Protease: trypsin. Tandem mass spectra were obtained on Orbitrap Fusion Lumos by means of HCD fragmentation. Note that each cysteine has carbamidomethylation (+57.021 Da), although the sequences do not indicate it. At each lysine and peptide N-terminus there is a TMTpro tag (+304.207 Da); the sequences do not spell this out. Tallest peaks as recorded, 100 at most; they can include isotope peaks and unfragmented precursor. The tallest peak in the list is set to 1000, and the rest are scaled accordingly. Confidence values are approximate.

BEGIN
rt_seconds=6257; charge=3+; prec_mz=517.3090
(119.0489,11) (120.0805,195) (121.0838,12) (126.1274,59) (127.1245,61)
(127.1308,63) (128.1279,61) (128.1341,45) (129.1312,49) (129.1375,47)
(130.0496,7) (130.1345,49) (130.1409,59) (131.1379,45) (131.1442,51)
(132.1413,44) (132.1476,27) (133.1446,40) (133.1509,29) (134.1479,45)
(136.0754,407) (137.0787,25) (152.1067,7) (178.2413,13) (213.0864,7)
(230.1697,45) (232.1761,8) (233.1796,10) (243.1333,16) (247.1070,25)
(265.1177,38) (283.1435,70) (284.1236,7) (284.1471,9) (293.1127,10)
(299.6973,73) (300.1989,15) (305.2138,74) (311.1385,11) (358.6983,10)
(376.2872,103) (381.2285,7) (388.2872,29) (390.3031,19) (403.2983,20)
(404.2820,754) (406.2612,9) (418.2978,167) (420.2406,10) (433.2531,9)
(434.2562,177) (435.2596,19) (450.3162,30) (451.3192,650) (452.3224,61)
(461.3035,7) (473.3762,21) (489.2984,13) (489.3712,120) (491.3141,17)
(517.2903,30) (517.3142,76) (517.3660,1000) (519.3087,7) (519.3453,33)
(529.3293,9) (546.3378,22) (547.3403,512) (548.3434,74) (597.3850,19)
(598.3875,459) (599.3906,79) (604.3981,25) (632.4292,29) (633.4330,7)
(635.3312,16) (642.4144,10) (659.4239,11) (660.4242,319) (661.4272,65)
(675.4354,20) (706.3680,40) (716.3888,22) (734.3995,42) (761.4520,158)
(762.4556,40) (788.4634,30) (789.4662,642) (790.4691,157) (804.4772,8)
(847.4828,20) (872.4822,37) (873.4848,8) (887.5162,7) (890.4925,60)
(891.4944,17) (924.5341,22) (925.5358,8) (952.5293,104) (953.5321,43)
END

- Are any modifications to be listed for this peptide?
  No, nothing to report.

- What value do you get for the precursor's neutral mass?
  1548.905 Da [(m/z − 1.00728) × 3].

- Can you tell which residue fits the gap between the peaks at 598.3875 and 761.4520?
  A gap of 163.0645 fits tyrosine (Y), residue mass 163.0633.

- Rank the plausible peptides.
  ELIEYFK (almost certain)

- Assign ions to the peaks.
  451.3192 y1+, 598.3875 y2+, 299.6973 y2++, 761.4520 y3+, 381.2285 y3++, 890.4925 y4+, 434.2562 b1+, 547.3403 b2+, 660.4242 b3+, 789.4662 b4+, 952.5293 b5+, 872.4822 y4-H2O+, 529.3293 b2-H2O+, 642.4144 b3-H2O+, 406.2612 a1+, 519.3453 a2+, 632.4292 a3+, 924.5341 a5+, 243.1333 int(IE), 265.1177 int(EY-CO), 283.1435 int(YF-CO), 293.1127 int(EY), 311.1385 int(YF), 120.0805 immonium F, 136.0754 immonium Y, 305.2138 intact tag, 126.1274 reporter, 127.1245 reporter, 127.1308 reporter, 128.1279 reporter, 128.1341 reporter, 129.1312 reporter, 129.1375 reporter, 130.1345 reporter, 130.1409 reporter, 131.1379 reporter, 131.1442 reporter, 132.1413 reporter, 132.1476 reporter, 133.1446 reporter, 133.1509 reporter, 134.1479 reporter, 121.0838 immonium F 13C, 137.0787 immonium Y 13C, 284.1471 int(YF-CO) 13C, 300.1989 y2++ 13C, 435.2596 b1+ 13C, 452.3224 y1+ 13C, 548.3434 b2+ 13C, 599.3906 y2+ 13C, 633.4330 a3+ 13C, 661.4272 b3+ 13C, 762.4556 y3+ 13C, 790.4691 b4+ 13C, 873.4848 y4-H2O+ 13C, 891.4944 y4+ 13C, 925.5358 a5+ 13C, 953.5321 b5+ 13C

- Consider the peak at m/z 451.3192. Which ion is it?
  That peak, m/z 451.3192, is y1+: the last residue (K), charge 1+.